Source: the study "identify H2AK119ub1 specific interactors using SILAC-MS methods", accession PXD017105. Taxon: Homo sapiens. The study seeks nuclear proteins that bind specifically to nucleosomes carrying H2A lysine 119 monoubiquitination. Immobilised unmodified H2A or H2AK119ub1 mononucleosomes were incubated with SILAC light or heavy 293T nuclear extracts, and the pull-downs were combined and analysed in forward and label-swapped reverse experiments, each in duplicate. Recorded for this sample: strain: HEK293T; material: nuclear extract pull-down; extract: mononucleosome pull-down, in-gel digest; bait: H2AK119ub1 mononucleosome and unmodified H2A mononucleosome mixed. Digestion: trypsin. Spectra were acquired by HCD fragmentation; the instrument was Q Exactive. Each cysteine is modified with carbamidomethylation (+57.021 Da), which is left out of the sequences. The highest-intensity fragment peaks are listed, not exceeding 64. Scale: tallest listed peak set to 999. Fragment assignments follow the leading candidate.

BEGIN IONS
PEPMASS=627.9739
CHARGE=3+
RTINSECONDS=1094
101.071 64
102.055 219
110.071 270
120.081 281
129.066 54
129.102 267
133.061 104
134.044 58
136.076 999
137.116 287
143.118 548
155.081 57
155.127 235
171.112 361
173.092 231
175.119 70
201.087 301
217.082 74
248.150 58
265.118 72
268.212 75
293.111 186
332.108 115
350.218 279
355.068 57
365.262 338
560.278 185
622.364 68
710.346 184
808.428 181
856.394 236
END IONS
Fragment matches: 155.127 y_1, 268.212 y_2, 365.262 y_3, 622.364 y_6, 808.428 y_8, 710.346 y_14++, 856.394 y_16++, 171.112 b_2, 137.116 y_1-H2O, 143.118 a_2, 101.071 internal-GA-CO, 129.066 internal-GA, 173.092 internal-AE-CO, 201.087 internal-AE, 217.082 internal-SE, 265.118 internal-YE-CO, 293.111 internal-YE, 332.108 internal-DSE, 102.055 E immonium, 136.076 Y immonium
Plausible peptides:
- VAYEGSDSEK[Label:13C(6)15N(2)]GEGAEPLK[Label:13C(6)15N(2)] (0.90)
Modifications: a heavy SILAC label on K10 and a heavy SILAC label on K18
Molecular formula: C67[13C]12H124N16[15N]4O32
Theoretical neutral mass: 1880.8974 Da
Share of listed intensity explained: 74%
Bond coverage: 7 of 17
Taxon: Homo sapiens
Measured neutral mass: 1880.900 Da
Order taken from the database: V1-A2, Y3-E4, G5-K10, G11-E12, G13-E15